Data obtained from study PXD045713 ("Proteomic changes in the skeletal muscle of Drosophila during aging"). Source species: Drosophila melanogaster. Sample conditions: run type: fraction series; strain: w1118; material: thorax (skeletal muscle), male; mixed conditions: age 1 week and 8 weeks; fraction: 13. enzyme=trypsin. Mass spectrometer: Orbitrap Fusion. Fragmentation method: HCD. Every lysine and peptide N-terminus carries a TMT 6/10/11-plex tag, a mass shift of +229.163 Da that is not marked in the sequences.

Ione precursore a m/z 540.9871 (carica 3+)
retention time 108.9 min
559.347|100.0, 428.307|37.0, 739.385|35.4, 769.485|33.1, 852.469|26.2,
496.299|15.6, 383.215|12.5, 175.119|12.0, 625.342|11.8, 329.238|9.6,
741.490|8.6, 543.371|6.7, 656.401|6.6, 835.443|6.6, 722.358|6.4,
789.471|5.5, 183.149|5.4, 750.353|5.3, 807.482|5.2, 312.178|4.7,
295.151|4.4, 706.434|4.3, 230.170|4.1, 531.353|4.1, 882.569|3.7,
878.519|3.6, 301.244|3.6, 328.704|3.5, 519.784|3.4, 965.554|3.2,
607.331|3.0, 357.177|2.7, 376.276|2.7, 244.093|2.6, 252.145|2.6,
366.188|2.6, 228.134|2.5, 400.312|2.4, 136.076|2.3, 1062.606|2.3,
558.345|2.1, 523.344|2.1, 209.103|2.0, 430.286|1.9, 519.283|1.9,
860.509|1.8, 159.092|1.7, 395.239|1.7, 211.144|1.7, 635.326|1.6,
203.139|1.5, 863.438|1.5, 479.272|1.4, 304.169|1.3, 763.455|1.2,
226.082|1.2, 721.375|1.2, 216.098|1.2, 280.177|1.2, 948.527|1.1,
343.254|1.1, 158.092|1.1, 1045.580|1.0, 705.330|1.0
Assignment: VVMPILNELAHR
Estimated confidence: near certain
Alternative assignments: none in contention
Mods: only the fixed ones
Elemental formula: C70[13C]4H126N19[15N]O18S
Precursor error: +0.6 ppm
Cleavages seen: 11 of 11
Taxon: Drosophila melanogaster
Precursor neutral mass: 1619.939 Da
Stretches of unproven order: none
Peak labels:
| m/z | ion |
|---|---|
| 158.092 | y(1)-NH3 |
| 175.119 | y(1) |
| 183.149 | int PI-CO |
| 209.103 | int AH |
| 211.144 | int PI |
| 216.098 | int NE-CO |
| 226.082 | int NE-H2O |
| 228.134 | int LN |
| 230.170 | tag ion |
| 244.093 | int NE |
| 295.151 | y(2)-NH3 |
| 301.244 | a(1) |
| 304.169 | y(5)-H2O++ |
| 312.178 | y(2) |
| 329.238 | b(1) |
| 357.177 | int LNE |
| 366.188 | y(3)-NH3 |
| 383.215 | y(3) |
| 400.312 | a(2) |
| 428.307 | b(2) |
| 479.272 | y(4)-NH3 |
| 496.299 | y(4) |
| 531.353 | a(3) |
| 559.347 | b(3) |
| 607.331 | y(5)-H2O |
| 625.342 | y(5) |
| 656.401 | b(4) |
| 721.375 | y(6)-H2O |
| 722.358 | y(6)-NH3 |
| 739.385 | y(6) |
| 741.490 | a(5) |
| 769.485 | b(5) |
| 835.443 | y(7)-NH3 |
| 852.469 | y(7) |
| 882.569 | b(6) |
| 948.527 | y(8)-NH3 |
| 965.554 | y(8) |
| 1045.580 | y(9)-NH3 |
| 1062.606 | y(9) |